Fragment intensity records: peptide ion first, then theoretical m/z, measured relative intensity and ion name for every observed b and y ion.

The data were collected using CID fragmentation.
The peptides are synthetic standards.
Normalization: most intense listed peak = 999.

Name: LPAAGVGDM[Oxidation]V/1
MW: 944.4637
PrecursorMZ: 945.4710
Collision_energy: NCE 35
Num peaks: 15
265.122 10 y2
282.181 10 b3
353.218 40 b4
380.149 40 y3
410.240 90 b5
437.170 120 y4
509.308 659 b6
536.238 210 y5
566.330 110 b7
593.260 450 y6
664.297 549 y7
681.357 999 b8
735.334 190 y8
828.392 380 b9
832.387 430 y9

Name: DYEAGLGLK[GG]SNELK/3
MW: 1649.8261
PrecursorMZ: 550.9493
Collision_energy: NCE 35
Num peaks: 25
252.145 70 y4 2+
260.197 40 y2
279.098 200 b2
389.239 20 y3
408.140 60 b3
416.730 100 y6 2+
473.272 50 y7 2+
479.177 50 b4
501.783 190 y8 2+
503.282 50 y4
531.267 100 b9 2+
536.199 50 b5
558.325 20 y9 2+
574.783 10 b10 2+
586.835 230 y10 2+
590.314 110 y5
622.354 609 y11 2+
649.283 40 b6
686.875 999 y12 2+
696.326 60 b12 2+
706.304 40 b7
752.868 30 b13 2+
768.407 40 y13 2+
819.388 20 b8
832.452 10 y6

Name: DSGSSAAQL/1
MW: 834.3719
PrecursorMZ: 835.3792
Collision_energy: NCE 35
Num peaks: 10
260.088 20 b3
331.198 30 y3
402.235 40 y4
434.152 30 b5
489.267 60 y5
505.189 250 b6
576.226 679 b7
633.320 110 y7
704.285 999 b8
720.352 20 y8

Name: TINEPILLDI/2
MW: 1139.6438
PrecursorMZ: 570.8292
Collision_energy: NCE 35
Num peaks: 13
215.139 30 b2
247.129 579 y2
329.182 30 b3
360.213 340 y3
458.225 310 b4
473.297 220 y4
555.277 100 b5
668.361 290 b6
683.434 290 y6
781.445 599 b7
894.529 999 b8
926.519 20 y8
1009.556 320 b9

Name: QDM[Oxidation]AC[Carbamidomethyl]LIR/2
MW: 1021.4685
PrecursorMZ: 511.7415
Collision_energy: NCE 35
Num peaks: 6
244.093 40 b2
401.287 10 y3
447.712 30 y7 2+
462.165 999 b4
735.280 20 b6
779.390 10 y6

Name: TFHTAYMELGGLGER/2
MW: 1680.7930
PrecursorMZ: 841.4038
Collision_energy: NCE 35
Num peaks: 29
304.162 21 y2
361.183 52 y3
386.182 135 b3
474.267 42 y4
487.230 83 b4
491.210 10 b8 2+
531.289 156 y5
558.267 146 b5
588.310 468 y6
648.816 21 y12 2+
661.316 10 b12 2+
701.394 229 y7
717.346 999 y13 2+
721.330 208 b6
790.880 31 y14 2+
830.437 260 y8
852.371 83 b7
961.477 468 y9
981.413 187 b8
1094.498 260 b9
1124.541 770 y10
1151.519 146 b10
1195.578 520 y11
1208.541 52 b11
1296.625 500 y12
1321.625 104 b12
1378.646 21 b13
1433.684 42 y13
1507.689 42 b14

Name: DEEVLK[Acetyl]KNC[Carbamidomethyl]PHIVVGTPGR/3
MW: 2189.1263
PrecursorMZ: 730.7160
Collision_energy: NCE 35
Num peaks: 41
244.135 20 y5 2+
245.077 100 b2
293.669 10 y6 2+
329.193 70 y3
374.119 310 b3
378.692 20 b6 2+
399.745 20 y8 2+
430.241 60 y4
468.275 100 y9 2+
473.188 170 b4
487.262 350 y5
499.761 20 b8 2+
516.801 140 y10 2+
579.777 60 b9 2+
586.272 569 b5
596.816 100 y11 2+
628.303 40 b10 2+
653.838 320 y12 2+
685.399 999 y7
696.832 729 b11 2+
717.885 749 y13 2+
753.375 310 b12 2+
756.377 140 b6
798.483 410 y8
802.909 969 b13 2+
852.443 170 b14 2+
859.480 769 y15 2+
880.954 20 b15 2+
884.472 40 b7
909.014 240 y16 2+
931.477 50 b16 2+
935.542 70 y9
973.536 190 y17 2+
980.004 30 b17 2+
998.515 80 b8
1008.515 40 b18 2+
1032.595 130 y10
1158.546 120 b9
1192.625 30 y11
1306.668 30 y12
1434.763 10 y13